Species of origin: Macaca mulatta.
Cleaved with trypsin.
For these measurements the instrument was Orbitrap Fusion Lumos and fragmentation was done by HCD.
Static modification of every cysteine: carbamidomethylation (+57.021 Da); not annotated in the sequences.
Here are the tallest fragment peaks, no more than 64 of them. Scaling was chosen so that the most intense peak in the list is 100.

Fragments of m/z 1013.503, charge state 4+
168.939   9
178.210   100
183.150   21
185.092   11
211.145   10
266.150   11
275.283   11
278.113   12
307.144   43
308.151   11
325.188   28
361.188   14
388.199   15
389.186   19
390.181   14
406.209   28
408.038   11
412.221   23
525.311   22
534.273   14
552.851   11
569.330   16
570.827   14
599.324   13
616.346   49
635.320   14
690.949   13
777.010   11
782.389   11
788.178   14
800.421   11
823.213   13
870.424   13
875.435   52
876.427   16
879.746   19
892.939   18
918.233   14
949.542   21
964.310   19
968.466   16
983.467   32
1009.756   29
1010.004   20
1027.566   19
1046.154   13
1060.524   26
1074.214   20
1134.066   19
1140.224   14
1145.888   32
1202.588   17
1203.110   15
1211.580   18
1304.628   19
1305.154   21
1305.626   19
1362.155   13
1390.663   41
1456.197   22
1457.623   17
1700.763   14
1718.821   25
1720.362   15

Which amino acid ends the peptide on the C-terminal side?
It is lysine (K).

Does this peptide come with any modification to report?
Yes. Modification(s): deamidation on N13.

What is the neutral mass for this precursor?
It comes to 4049.983 Da, via (m/z − 1.00728) × 4.

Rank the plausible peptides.
KYNPIPSVQLMGN[Deamidated]GFHFLAGEPRGEVLDNSFTGGICK
Estimated probability: 0.95

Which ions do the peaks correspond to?
183.150 internal PI-CO
185.092 internal PS
211.145 internal PI
278.113 internal YN
307.144 y2
325.188 internal NPI
388.199 b3-H2O
389.186 b3-NH3
406.209 b3
412.221 internal PSVQ
534.273 y5
570.827 b10 2+
599.324 b5-NH3
616.346 b5
635.320 y6
782.389 y7
800.421 b7
875.435 y16 2+
892.939 b16 2+
968.466 y18 2+
983.467 y9
1027.566 b9
1060.524 y20 2+
1134.066 y21 2+
1145.888 y32 3+
1202.588 y22 2+
1211.580 y11
1304.628 y24 2+
1362.155 y25 2+
1390.663 y26 2+
1456.197 y27 2+

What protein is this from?
Complement component C6 (C6, F7HG52), residues 211 to 247 (not unique: other genes encoding it, 1).

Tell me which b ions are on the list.
b3, b5, b7, b9, b10 and b16.